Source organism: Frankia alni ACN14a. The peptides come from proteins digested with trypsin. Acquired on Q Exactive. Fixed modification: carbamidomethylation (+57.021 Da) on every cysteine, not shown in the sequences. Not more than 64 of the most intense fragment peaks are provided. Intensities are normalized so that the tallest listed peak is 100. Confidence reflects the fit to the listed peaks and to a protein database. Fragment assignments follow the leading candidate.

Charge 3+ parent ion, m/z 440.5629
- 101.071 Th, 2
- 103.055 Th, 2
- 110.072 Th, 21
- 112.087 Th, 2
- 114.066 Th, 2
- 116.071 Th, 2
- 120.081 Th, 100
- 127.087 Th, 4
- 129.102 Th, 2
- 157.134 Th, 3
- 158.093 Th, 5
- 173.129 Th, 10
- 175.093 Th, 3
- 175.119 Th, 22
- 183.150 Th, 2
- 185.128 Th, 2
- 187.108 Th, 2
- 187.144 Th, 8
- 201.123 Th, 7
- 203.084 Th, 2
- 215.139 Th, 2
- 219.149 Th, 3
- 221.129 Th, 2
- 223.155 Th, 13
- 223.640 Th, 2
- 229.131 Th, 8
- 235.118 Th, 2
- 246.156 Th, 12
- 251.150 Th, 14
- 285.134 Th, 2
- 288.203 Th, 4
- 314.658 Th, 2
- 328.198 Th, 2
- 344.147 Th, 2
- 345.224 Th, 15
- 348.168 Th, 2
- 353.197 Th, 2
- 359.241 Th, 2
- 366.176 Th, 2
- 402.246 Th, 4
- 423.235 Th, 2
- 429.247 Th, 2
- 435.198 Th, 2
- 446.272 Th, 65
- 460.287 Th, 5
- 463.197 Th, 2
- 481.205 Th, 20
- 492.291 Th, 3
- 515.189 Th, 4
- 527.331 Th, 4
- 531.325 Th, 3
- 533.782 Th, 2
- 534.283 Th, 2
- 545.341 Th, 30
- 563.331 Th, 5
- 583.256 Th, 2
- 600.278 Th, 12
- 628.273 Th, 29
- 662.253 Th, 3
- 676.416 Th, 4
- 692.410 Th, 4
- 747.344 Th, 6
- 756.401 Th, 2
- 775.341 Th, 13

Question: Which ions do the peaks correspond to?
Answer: 120.081 imm F, 446.272 y_4, 545.341 y_5, 628.273 b_5, 175.119 y_1, 110.072 imm H, 481.205 b_4, 345.224 y_3, 251.150 b_2, 775.341 b_6, 223.155 a_2, 600.278 a_5, 246.156 y_2, 173.129 internal VT-CO, 229.131 y_2-NH3, 201.123 internal VT, 747.344 a_6, 158.093 y_1-NH3, 692.410 y_6, 527.331 y_5-H2O, 366.176 b_3, 348.168 b_3-H2O, 463.197 b_4-H2O, 344.147 internal IDD, 429.247 y_4-NH3, 328.198 y_3-NH3, 223.640 y_4 2+, 112.087 imm R-NH3

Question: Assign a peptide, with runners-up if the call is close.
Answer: HIDDFFVTVAR - 99%

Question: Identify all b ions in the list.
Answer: b2, b3, b4, b5 and b6.

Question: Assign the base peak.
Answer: m/z 120.081 is labelled imm F, which refers to the immonium ion of phenylalanine.